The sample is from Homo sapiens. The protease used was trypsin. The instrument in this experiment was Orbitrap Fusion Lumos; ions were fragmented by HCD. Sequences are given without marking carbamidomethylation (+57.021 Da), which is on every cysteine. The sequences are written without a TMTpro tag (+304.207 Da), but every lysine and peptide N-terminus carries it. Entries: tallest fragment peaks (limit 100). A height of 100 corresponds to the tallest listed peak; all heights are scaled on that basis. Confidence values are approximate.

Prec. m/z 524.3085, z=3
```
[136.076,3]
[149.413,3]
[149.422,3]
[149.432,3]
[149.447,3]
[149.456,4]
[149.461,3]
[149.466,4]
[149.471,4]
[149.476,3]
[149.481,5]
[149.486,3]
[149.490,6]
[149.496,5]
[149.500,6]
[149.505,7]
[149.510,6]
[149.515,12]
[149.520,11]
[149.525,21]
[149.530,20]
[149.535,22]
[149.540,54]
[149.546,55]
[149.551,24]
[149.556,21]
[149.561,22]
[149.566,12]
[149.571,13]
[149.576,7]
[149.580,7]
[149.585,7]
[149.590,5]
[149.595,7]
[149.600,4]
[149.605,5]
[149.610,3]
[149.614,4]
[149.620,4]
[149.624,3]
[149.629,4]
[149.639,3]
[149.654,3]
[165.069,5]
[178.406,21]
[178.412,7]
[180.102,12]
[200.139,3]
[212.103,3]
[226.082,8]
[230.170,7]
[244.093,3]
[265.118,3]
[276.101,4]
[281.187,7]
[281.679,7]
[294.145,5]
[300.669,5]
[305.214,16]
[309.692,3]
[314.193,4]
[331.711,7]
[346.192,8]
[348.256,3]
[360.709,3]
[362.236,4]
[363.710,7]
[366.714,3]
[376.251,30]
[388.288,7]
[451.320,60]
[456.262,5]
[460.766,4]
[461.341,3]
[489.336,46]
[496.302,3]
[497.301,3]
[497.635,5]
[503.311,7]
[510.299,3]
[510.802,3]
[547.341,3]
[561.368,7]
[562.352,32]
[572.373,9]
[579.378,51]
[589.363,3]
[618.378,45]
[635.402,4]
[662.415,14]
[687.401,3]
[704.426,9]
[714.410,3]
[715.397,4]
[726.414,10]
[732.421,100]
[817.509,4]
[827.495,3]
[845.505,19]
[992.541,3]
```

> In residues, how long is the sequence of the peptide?
Length: 8 residues.

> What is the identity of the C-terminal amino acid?
Lysine (K)

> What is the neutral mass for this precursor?
A neutral mass of 1569.904 Da follows from (m/z − 1.00728) × 3.

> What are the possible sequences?
AIENLM[+15.9949]QK
ID confidence: 99%

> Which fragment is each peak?
ion	m/z
y2-NH3++	281.679
cleaved tag	305.214
y3-CH4SO++	331.711
a1	348.256
y3++	363.710
b1	376.251
y1	451.320
a2	461.341
b2	489.336
y2-H2O	561.368
y2-NH3	562.352
y2	579.378
b3	618.378
y3-CH4SO	662.415
a4	704.426
b4-H2O	714.410
b4-NH3	715.397
y3	726.414
b4	732.421
a5	817.509
b5-H2O	827.495
b5	845.505
b6	992.541

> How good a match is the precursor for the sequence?
The expected m/z is 524.3088, making the error -0.6 ppm.

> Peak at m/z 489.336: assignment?
mz=489.336; ion=b2; description=the first 2 residues (AI), charge 1+

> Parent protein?
Zinc-regulated GTPase metalloprotein activator 1E (ZNG1E, Q5RIA9), residues 119 to 126 (other genes whose proteins hold it: 4).

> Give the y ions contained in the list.
y1, y2 and y3.